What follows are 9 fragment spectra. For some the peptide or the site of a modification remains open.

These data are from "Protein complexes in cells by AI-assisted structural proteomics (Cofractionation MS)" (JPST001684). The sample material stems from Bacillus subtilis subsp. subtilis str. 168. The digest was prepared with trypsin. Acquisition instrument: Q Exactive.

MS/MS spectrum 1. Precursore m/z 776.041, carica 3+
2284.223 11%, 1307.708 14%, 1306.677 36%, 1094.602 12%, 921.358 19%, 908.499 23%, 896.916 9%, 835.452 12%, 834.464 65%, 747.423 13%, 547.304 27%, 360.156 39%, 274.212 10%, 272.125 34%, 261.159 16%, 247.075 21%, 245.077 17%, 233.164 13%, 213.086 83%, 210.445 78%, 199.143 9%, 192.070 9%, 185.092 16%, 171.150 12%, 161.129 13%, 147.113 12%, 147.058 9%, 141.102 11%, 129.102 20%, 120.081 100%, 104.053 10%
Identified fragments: none made
Suggested sequence: unknown

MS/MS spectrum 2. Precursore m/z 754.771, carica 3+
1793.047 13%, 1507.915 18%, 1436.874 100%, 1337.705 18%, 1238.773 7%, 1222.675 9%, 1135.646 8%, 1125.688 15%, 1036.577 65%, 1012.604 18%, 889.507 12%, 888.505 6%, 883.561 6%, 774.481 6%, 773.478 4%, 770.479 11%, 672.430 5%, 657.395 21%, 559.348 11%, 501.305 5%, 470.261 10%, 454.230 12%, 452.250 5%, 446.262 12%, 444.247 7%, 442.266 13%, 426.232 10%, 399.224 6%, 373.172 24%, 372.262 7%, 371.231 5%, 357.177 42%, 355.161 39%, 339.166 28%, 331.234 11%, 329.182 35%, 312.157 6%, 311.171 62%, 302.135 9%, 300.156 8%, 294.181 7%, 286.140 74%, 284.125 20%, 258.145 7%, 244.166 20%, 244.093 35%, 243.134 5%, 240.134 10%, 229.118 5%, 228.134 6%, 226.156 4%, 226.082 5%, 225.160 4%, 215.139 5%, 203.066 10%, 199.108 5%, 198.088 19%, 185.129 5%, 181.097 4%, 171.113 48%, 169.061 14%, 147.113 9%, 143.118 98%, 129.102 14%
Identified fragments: none made
Suggested sequence: not identified

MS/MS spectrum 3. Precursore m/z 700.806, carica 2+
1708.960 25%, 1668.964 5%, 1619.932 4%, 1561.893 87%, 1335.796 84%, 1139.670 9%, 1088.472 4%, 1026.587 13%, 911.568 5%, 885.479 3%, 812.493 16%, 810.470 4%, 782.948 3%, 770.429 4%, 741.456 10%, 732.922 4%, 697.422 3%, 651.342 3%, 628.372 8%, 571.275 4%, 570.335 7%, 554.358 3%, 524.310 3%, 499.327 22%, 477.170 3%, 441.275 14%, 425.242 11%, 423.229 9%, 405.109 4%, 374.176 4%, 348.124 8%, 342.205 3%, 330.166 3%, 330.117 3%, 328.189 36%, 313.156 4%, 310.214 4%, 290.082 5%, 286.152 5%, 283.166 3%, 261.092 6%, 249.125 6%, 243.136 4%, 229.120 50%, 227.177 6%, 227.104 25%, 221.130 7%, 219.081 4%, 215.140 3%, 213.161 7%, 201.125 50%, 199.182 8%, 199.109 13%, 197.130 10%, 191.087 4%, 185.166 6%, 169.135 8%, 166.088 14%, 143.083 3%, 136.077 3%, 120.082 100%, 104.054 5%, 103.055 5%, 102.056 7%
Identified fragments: immonium F at 120.082, y1 at 166.088, a2 at 201.125, b2 at 229.120, y2 at 313.156, b3 at 328.189, int DC[+71.0371]D at 405.109, b5 at 571.275, b9 at 1088.472
Suggested sequence: IDVQDLDC[+71.0371]DFF
Conf.: 60%
Could also be: something else - 40%

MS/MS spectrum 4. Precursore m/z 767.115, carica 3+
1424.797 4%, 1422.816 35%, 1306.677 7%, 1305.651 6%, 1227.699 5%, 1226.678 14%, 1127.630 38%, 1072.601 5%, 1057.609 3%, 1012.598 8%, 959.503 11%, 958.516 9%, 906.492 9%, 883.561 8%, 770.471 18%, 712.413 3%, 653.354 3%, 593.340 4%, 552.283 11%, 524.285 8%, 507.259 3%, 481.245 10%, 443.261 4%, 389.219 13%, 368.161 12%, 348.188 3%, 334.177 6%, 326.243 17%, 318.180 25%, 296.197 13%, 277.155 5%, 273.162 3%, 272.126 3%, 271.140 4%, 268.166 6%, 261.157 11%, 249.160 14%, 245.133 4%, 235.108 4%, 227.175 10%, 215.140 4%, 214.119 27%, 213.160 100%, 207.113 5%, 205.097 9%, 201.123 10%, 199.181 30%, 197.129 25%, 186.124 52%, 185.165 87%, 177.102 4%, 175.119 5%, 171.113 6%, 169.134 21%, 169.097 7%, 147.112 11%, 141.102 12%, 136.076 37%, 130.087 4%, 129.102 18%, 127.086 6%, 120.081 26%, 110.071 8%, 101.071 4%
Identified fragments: immonium F at 120.081, y1-H2O at 129.102, y1-NH3 at 130.087, immonium Y at 136.076, int AP-CO at 141.102, y1 at 147.112, int AP at 169.097, int PV-CO at 169.134, int GF-CO at 177.102, a2 at 185.165, int PV at 197.129, int GF at 205.097, b2 at 213.160, int IY-CO at 249.160, int FL at 261.157, int APV at 268.166, int IY at 277.155, int PVV at 296.197, int GFL at 318.180, b3 at 326.243, int IYG at 334.177, int YGF at 368.161, int GFLA at 389.219, int IYGF at 481.245, y7 at 770.471, y8 at 883.561, y9 at 1012.598, y10 at 1127.630, y11 at 1226.678, y13 at 1422.816
Suggested sequence: LVIYGFLAPVVN(+0.98)ELPIEGVKK
Conf.: 90%
Could also be: none close

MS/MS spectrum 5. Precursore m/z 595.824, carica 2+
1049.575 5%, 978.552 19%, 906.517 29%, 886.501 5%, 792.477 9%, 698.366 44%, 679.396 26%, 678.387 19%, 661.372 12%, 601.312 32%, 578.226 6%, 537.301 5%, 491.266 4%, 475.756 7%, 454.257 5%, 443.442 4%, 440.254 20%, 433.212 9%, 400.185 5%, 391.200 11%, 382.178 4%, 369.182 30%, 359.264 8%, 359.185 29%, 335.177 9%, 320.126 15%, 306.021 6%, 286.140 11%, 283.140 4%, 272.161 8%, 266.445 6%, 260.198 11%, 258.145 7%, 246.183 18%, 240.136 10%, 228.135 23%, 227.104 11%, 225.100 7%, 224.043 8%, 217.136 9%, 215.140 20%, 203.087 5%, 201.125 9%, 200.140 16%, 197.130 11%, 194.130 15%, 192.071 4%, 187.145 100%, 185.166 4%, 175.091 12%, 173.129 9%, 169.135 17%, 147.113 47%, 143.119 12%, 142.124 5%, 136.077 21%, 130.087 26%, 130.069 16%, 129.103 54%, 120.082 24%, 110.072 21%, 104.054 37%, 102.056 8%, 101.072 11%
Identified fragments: immonium F at 120.082, y1-H2O at 129.103, y1-NH3 at 130.087, y1 at 147.113, y2 at 246.183, y3 at 359.264, b4-H2O at 382.178, b4 at 400.185, y6 at 678.387
Suggested sequence: NGIDIGFDLVK
Conf.: 50%
Could also be: N(+0.98)GINIGFDLVK - 30%; something else - 20%
The evidence is split between these peptides.

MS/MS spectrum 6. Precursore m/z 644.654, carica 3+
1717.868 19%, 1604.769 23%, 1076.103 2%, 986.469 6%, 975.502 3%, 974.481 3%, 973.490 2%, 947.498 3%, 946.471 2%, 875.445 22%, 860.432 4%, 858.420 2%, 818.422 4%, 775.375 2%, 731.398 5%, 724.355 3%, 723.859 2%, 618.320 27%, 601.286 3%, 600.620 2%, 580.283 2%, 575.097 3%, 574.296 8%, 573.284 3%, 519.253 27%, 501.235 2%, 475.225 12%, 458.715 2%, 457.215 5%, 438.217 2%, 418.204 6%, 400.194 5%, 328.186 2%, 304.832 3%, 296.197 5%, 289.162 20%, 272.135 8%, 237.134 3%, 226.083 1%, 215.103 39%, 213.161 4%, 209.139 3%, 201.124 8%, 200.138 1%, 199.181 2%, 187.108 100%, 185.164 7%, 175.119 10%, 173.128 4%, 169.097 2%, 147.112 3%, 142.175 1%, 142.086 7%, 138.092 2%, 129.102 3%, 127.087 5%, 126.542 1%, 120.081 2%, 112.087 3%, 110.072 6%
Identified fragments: none made
Suggested sequence: not identified

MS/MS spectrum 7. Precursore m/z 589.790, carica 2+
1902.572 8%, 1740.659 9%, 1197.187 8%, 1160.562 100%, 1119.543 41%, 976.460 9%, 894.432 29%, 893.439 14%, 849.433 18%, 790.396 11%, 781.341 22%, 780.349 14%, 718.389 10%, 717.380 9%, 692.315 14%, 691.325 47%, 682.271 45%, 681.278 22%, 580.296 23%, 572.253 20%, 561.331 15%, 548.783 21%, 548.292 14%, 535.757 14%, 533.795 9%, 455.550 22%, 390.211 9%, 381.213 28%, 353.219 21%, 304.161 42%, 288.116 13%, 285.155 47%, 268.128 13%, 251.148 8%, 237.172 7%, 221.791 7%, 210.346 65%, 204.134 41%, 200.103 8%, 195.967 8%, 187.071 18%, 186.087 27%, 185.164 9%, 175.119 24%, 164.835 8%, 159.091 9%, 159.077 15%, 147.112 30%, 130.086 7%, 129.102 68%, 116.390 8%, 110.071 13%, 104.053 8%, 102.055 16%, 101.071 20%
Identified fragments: a1 at 101.071, immonium E at 102.055, immonium M at 104.053, y1-H2O at 129.102, y1-NH3 at 130.086, y1 at 147.112, b2 at 186.087, y2 at 204.134, b3-NH3 at 268.128, b3 at 285.155, b4-NH3 at 381.213, y6 at 682.271, y7 at 781.341, y9-NH3 at 976.460
Suggested sequence: QGVLVSM(+15.99)EN(+0.98)GK
Conf.: 98%
Could also be: none close

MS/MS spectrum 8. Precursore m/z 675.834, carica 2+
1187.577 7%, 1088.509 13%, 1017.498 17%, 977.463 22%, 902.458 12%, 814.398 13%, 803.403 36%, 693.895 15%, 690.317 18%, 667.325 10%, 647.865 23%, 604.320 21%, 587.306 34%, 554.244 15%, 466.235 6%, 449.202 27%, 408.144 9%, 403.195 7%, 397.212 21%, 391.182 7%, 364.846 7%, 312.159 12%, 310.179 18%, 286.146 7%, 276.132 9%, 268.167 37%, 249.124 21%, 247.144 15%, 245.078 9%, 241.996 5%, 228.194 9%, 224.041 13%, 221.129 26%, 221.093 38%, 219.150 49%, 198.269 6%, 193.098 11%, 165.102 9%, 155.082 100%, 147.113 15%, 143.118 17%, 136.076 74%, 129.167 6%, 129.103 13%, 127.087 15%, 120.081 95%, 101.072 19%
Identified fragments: y1-H2O at 129.103, immonium Y at 136.076, y1 at 147.113, a2 at 193.098, b2 at 221.093, int PVD at 312.159, y3 at 391.182, b4 at 449.202, y5 at 587.306, parent-NH3^2 at 667.325, y6 at 690.317, y7 at 803.403, y8 at 902.458, y9 at 1017.498
Suggested sequence: YGLDVLCPVDEK
Conf.: 90%
Could also be: none close

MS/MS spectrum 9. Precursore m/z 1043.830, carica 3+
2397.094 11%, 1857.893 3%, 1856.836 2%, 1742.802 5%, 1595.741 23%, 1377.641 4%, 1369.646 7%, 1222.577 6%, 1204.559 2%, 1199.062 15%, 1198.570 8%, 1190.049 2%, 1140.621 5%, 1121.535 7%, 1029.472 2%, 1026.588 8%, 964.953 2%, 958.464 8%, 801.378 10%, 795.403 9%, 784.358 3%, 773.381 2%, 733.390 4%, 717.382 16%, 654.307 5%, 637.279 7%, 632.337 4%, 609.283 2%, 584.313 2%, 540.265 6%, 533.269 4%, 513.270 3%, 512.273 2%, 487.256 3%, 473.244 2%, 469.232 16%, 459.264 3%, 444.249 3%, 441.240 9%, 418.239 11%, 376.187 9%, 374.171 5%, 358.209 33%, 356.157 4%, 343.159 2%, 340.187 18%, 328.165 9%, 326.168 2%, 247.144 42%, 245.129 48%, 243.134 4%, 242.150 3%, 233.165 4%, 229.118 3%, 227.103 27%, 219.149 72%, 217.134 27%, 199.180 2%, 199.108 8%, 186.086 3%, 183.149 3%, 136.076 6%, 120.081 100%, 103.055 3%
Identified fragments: immonium F at 120.081, immonium Y at 136.076, int EP-CO at 199.108, int PF-CO at 217.134, a2 at 219.149, int EP at 227.103, int VE at 229.118, int EL at 243.134, int PF at 245.129, b2 at 247.144, int LPE at 340.187, int EPF at 374.171, b3 at 376.187, y3 at 418.239, int PELE at 469.232, b4 at 473.244, int EPFL at 487.256, y4 at 533.269, int PELEA at 540.265, int PFLPE at 584.313, y5 at 632.337, b6 at 733.390, y6 at 795.403, y7 at 958.464, y15^2 at 964.953, y16^2 at 1029.472, y8 at 1121.535, y19-H2O^2 at 1190.049, y19^2 at 1199.062, y9-H2O at 1204.559, y9 at 1222.577, y10 at 1369.646, y22^2 at 1377.641, y12 at 1595.741, y13 at 1742.802, y19 at 2397.094
Suggested sequence: FVEPFLPELEAN(+0.98)FPEFTYYYVDRDK
Conf.: 90%
Could also be: none close